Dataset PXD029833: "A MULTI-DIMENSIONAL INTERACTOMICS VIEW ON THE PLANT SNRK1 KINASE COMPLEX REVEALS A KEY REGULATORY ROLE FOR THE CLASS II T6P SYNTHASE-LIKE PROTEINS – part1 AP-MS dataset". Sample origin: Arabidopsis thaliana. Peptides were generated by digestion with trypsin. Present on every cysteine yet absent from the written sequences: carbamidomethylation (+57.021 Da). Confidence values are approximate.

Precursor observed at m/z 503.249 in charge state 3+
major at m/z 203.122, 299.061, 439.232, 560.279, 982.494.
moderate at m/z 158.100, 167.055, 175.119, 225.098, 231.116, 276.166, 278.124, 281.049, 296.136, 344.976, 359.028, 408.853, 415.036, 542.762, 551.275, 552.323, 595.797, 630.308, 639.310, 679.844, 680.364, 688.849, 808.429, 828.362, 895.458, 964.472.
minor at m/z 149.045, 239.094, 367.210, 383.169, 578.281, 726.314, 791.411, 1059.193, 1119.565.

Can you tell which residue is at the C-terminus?
Arginine, symbol R.

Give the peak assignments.
175.119 y1+, 276.166 y2+, 439.232 y3+, 680.364 y5+, 808.429 y6+, 895.458 y7+, 982.494 y8+, 1119.565 y9+, 560.279 y9++, 595.797 y10++, 639.310 y11++, 688.849 y12++, 231.116 b2+, 828.362 b8+, 791.411 y6-NH3+, 964.472 y8-H2O+, 551.275 y9-H2O++, 630.308 y11-H2O++, 679.844 y12-H2O++, 203.122 a2+, 225.098 internal-HS, 278.124 internal-SAH-H2O, 296.136 internal-SAH, 383.169 internal-SAHS

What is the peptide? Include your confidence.
MVSAHSSQQIYTR [firm]